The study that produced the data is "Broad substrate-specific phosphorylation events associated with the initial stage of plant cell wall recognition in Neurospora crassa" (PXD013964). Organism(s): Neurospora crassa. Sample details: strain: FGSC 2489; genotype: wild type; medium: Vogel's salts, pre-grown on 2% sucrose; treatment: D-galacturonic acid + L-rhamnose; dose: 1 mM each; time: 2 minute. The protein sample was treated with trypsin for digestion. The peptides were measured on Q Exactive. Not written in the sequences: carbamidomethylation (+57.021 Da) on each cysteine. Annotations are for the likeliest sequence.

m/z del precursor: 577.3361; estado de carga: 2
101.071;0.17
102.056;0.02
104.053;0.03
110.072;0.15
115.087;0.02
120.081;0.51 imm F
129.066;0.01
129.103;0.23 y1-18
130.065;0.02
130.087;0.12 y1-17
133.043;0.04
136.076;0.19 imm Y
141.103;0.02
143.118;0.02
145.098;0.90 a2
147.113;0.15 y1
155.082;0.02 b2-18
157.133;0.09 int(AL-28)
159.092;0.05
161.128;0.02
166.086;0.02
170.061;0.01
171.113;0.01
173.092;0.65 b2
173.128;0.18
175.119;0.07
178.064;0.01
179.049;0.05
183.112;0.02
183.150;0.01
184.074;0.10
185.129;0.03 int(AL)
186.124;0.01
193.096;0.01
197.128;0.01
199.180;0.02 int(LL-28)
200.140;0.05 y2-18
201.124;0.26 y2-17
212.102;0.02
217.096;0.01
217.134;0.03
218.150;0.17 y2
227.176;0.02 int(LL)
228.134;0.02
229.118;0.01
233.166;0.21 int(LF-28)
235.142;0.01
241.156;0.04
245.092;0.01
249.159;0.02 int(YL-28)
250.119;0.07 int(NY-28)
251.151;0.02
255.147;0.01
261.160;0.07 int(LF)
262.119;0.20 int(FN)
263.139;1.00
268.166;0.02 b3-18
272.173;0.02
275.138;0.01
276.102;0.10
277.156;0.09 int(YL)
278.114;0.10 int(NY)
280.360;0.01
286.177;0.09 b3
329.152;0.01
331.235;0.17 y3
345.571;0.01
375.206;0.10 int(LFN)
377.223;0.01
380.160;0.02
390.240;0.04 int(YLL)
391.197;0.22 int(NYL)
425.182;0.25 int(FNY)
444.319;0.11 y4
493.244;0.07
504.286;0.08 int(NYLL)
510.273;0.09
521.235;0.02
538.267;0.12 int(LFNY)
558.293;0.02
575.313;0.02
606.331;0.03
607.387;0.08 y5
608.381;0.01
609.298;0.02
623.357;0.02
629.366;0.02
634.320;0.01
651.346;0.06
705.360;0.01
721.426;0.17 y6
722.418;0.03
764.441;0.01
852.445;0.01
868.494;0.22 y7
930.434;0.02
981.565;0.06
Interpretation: TALFNYLLAK
How sure: 0.99
Alternative assignments: none found
Chemical formula: C56H88N12O14 | Monoisotopic mass: 1152.6543 Da | Cleavages seen: 8 of 9 | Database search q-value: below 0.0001 | From protein: Glutamate--tRNA ligase, mitochondrial (NCU00466, Q7RXX9) | Residues: 91-100 | Neutral mass: 1152.658 Da | Stretches of unproven order: T1-A2